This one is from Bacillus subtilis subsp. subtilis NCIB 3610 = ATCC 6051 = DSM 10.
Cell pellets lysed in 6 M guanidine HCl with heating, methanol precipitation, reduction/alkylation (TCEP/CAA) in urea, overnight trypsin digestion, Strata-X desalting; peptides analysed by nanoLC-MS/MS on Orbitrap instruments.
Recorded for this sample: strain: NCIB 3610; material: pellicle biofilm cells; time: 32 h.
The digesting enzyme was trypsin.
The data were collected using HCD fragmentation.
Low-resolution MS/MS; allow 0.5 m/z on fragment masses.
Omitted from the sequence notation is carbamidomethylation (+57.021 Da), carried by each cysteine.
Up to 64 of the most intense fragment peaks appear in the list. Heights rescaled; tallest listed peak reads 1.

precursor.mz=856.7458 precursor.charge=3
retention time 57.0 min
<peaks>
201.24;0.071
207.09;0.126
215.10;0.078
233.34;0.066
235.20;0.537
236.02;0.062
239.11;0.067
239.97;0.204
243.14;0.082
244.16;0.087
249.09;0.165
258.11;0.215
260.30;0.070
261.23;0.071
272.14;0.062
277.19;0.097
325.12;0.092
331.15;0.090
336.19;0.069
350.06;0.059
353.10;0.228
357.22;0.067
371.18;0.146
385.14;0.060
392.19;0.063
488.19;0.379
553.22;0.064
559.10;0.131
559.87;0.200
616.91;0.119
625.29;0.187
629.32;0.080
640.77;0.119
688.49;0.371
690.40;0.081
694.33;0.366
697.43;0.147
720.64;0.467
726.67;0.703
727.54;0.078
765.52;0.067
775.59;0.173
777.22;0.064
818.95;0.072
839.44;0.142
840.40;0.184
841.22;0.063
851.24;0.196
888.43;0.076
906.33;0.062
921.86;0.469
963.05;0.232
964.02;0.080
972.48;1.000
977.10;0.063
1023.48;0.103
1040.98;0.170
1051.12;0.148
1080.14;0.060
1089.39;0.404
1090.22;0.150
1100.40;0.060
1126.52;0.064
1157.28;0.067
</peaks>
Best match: IYDPHTYEGMEDLVQAFVERR (confidence 99%)
Modifications: none
Calculated mass: 2567.2115 Da
Precursor mass error: +1.6 ppm
Backbone bonds with an ion: 8 of 20
Organism: Bacillus subtilis
Precursor neutral mass: 2567.216 Da
Peak labels: 249.09 -> a2; 277.19 -> b2; 331.15 -> y2; 392.19 -> b3; 559.10 -> y4 or y9 2+; 616.91 -> y10 2+; 694.33 -> y17 3+; 726.67 -> b12 2+ or y18 3+; 775.59 -> y13 2+; 840.40 -> y14 2+; 888.43 -> y7-NH3; 921.86 -> y15 2+; 963.05 -> y16-H2O 2+; 1040.98 -> y17 2+; 1080.14 -> y18-H2O 2+; 1089.39 -> y18 2+